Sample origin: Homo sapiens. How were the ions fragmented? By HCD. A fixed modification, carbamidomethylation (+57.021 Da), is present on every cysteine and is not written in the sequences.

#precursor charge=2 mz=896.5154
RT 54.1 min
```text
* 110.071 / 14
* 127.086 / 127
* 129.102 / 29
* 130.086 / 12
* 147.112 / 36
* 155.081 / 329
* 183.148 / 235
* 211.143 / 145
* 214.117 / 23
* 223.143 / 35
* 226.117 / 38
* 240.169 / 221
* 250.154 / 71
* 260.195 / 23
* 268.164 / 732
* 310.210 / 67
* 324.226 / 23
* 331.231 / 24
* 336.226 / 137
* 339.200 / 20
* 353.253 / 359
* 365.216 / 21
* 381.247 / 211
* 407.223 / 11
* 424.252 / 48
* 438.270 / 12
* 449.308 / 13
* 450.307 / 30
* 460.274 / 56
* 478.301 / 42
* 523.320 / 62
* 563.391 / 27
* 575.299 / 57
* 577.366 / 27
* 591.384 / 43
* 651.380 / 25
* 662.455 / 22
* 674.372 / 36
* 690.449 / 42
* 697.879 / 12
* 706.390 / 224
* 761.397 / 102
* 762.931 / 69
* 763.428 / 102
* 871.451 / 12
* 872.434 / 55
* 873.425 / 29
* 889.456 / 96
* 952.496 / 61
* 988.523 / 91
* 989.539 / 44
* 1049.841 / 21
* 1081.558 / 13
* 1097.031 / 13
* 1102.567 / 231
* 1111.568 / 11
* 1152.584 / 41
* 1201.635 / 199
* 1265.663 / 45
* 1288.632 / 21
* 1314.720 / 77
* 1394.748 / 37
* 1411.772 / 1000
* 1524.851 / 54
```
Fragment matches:
127.09,a2
129.10,y1-H2O
130.09,y1-NH3
147.11,y1
155.08,b2
183.15,internal PI-CO
211.14,internal PI
214.12,internal VN
240.17,a3
250.15,b3-H2O
260.20,y2
268.16,b3
310.21,internal PIV
324.23,internal PIL
331.23,y3
353.25,a4
381.25,b4
424.25,internal PIVN
450.31,a5
460.27,y4
478.30,b5
523.32,internal PIVNV
563.39,a6
575.30,y5
591.38,b6
651.38,internal PIVNVQ
662.46,a7
674.37,y6
690.45,b7
697.88,y13-NH3++
706.39,y13++
761.40,y7
762.93,y14++
763.43,y14++ isotope
871.45,y8-H2O
872.43,y8-NH3
889.46,y8
988.52,y9
1102.57,y10
1201.64,y11
1314.72,y12
1394.75,y13-NH3
1411.77,y13
1524.85,y14
Putative IDs: {"GPILPIVNVQSVDEAIK": 0.90}
Mods: none | Calculated mass: 1791.0142 Da | Precursor mass error: +1.1 ppm | From protein: Aldehyde dehydrogenase family 3 member B2 (ALDH3B2, P48448) | Position in protein: 256-272 | Protein's organism: Homo sapiens | Measured neutral mass: 1791.016 Da | Order taken from the database: G1-P2